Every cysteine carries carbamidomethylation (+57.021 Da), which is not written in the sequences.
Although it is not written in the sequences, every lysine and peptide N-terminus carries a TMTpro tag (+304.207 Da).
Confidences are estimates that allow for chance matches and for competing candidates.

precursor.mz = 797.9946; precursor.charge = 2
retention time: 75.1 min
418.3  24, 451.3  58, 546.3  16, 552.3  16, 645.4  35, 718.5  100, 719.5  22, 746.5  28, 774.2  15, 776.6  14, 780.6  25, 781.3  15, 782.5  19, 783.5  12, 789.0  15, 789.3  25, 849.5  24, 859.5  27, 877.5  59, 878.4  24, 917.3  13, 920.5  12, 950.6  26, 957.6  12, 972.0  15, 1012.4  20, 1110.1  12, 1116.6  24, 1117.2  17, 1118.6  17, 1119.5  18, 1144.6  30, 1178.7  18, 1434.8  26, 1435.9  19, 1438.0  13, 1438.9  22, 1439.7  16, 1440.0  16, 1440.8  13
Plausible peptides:
  LQVTMPGIK (confident)
Mods: only the fixed ones | Elemental formula: C60[13C]14H129N13[15N]4O18S | Matched intensity: 55% | Bonds covered: 6 of 8 | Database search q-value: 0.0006 | Precursor neutral mass: 1593.975 Da
Interpreted peaks:
418.3  24 [b(1)], 451.3  58 [y(1)], 546.3  16 [b(2)], 552.3  16 [unknown], 645.4  35 [b(3)], 718.5  100 [y(4)], 719.5  22 [y(4) 13C], 746.5  28 [b(4)], 774.2  15 [unknown], 776.6  14 [unknown], 780.6  25 [unknown], 781.3  15 [unknown], 782.5  19 [unknown], 783.5  12 [unknown], 789.0  15 [unknown], 789.3  25 [precursor-H2O^2+], 849.5  24 [y(5)], 859.5  27 [b(5)-H2O], 877.5  59 [b(5)], 878.4  24 [b(5) 13C], 917.3  13 [unknown], 920.5  12 [unknown], 950.6  26 [y(6)], 957.6  12 [b(6)-NH3], 972.0  15 [unknown], 1012.4  20 [unknown], 1110.1  12 [unknown], 1116.6  24 [unknown], 1117.2  17 [unknown], 1118.6  17 [unknown], 1119.5  18 [unknown], 1144.6  30 [b(8)], 1178.7  18 [unknown], 1434.8  26 [unknown], 1435.9  19 [unknown], 1438.0  13 [unknown], 1438.9  22 [unknown], 1439.7  16 [unknown], 1440.0  16 [unknown], 1440.8  13 [unknown]

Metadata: Organism of origin: Homo sapiens. Experimental condition: material: cultured cells; mixed conditions: mesothelioma patient-derived cell lines 7T, 8T, 13T and healthy primary control cells. The proteins were cleaved with trypsin. Precursors were fragmented using CID; instrument: Orbitrap Fusion Lumos. MS2 resolution: low (0.5 m/z tolerance).